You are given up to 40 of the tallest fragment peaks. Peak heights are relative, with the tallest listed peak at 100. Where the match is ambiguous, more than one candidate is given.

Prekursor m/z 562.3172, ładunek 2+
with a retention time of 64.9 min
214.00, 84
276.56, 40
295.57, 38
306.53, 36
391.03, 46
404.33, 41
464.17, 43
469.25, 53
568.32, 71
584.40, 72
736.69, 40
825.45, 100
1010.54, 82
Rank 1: IGQSK[+42.0106]VFFR, 99%
Modified residues: acetylation on K5
Elemental formula: C53H82N14O13
Mass error: +1.1 ppm
Species: Homo sapiens
Identified fragments: 469.25 [y3], 568.32 [y4], 825.45 [y6], 1010.54 [y8]

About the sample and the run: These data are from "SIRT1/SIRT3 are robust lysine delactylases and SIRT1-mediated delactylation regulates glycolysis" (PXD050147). The sample analysed here came from Homo sapiens. HepG2 cell lysates were digested in solution with trypsin. Peptides were enriched with pan anti-Kla or pan anti-Kac antibody beads in NETN buffer, eluted with 0.1% TFA, and analysed label-free on a Q Exactive HF. The sample: strain: HepG2; material: cells; health: hepatoblastoma; genotype: wild type; extract: lysine acetylation peptide enrichment (pan anti-Kac). Protein digestion was performed with trypsin. Mass spectrometer: Q Exactive HF. Fragmentation method: HCD.